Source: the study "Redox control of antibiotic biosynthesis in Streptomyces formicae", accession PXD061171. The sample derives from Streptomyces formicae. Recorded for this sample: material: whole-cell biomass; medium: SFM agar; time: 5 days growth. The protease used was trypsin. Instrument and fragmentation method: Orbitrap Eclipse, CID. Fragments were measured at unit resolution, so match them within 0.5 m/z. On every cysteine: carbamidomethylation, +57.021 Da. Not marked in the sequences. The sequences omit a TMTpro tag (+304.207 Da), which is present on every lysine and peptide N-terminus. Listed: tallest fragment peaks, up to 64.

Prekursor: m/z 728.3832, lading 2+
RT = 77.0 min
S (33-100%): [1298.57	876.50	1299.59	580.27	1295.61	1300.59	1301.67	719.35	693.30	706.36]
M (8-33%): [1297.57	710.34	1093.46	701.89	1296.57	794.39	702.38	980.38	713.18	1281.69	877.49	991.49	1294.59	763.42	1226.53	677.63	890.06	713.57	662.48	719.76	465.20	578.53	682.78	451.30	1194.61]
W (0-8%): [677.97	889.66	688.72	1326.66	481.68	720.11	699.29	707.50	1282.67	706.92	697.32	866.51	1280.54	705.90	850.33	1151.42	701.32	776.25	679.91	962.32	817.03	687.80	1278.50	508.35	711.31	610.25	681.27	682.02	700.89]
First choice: CDLTWLTSR (0.99)
PTMs: only the fixed ones | Chemical formula: C57[13C]7H103N15[15N]2O19S | Theoretical neutral mass: 1454.7512 Da | Precursor error: +0.4 ppm | Explained intensity: 33% | Cleavages seen: 8 of 8 | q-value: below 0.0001 | Stretches of unproven order: none
Peaks accounted for:
mz,ion
662.48,y5
763.42,y6
876.50,y7
991.49,y8
465.20,b1
580.27,b2
693.30,b3
794.39,b4
980.38,b5
1093.46,b6
1194.61,b7
1281.69,b8
719.35,precursor-H2O++
877.49,y7 13C
1282.67,b8 13C